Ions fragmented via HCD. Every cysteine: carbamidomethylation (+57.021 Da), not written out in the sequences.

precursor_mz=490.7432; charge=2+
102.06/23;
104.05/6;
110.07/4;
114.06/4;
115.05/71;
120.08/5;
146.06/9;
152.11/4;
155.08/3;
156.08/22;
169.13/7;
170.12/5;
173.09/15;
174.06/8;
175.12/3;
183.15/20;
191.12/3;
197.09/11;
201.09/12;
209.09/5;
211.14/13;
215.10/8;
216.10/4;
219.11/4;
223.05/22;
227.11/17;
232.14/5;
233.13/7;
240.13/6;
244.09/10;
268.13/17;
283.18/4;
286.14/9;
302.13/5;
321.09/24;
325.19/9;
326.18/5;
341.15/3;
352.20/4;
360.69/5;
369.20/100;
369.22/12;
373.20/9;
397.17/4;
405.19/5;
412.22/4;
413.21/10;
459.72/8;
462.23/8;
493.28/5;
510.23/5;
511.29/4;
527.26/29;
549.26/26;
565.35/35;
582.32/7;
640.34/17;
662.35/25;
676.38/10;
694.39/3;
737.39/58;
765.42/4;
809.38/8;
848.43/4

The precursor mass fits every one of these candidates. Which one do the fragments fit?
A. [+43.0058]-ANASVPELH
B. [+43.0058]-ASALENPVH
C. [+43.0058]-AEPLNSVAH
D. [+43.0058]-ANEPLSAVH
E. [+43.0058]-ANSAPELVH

Option C. Matched b and y ions stand at 2 for A, 3 for B, 11 for C, 4 for D and 2 for E.

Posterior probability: 99%
Peak identities: immonium E = 102.06, immonium H = 110.07, b1 = 115.05, y1 = 156.08, internal PL-CO = 183.15, internal PL = 211.14, a2 = 216.10, y2 = 227.11, b2 = 244.09, internal PLN = 325.19, y3 = 326.18, b3 = 341.15, y7-NH3++ = 360.69, y7++ = 369.20, internal PLNS = 412.22, y4 = 413.21, y5-NH3 = 510.23, internal PLNSV = 511.29, y5 = 527.26, internal PLNSVA = 582.32, y6 = 640.34, y7 = 737.39, y8-H2O = 848.43